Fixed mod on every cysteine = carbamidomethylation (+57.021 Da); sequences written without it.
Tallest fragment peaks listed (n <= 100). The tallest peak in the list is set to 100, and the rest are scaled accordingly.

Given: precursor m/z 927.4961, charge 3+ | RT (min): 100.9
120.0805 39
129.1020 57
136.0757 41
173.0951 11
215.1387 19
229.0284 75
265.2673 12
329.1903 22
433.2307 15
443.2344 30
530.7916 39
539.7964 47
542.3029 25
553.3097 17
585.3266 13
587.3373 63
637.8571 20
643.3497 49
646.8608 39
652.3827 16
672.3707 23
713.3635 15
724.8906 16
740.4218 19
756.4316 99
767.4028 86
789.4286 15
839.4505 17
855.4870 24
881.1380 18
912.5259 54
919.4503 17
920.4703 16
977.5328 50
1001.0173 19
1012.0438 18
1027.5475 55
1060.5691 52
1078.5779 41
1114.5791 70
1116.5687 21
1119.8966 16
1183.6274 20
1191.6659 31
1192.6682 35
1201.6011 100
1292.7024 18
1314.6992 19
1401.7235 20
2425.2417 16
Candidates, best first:
1. RIPADVDPLTITSSLSSDGVLTVNGPR (confidence 99%)
Elemental formula: C119H202N34O42 | Monoisotopic mass: 2779.4716 Da | Intensity explained: 69% | Backbone bonds with an ion: 19 of 26 | Peptide ends: one end was not made by the enzyme
What each peak is: y(12) 1201.6011; y(7) 756.4316; b(7) 767.4028; y(11) 1114.5791; b(11)-H2O++ 587.3373; y(10) 1027.5475; y(9) 912.5259; b(10)-H2O 1060.5691; b(9) 977.5328; y(6) 643.3497; b(10)++ 539.7964; b(10) 1078.5779; b(10)-H2O++ 530.7916; b(12)++ 646.8608; b(11) M+1 1192.6682; b(11) 1191.6659; y(4) 443.2344; y(5) 542.3029; y(8) 855.4870; y(3) 329.1903; b(12)-H2O++ 637.8571; y(14) 1401.7235; LT internal 215.1387; y(13) 1314.6992; b(12) 1292.7024; b(5) 553.3097; b(6) 652.3827; b(14)-H2O++ 724.8906

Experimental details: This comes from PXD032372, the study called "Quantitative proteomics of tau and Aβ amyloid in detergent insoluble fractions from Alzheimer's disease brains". Organism of origin: Homo sapiens. Sample conditions: material: frontal cortex; clinical group: Alzheimer's disease. The digestion used Lys-N. The instrument was Orbitrap Eclipse, and the fragmentation method was HCD.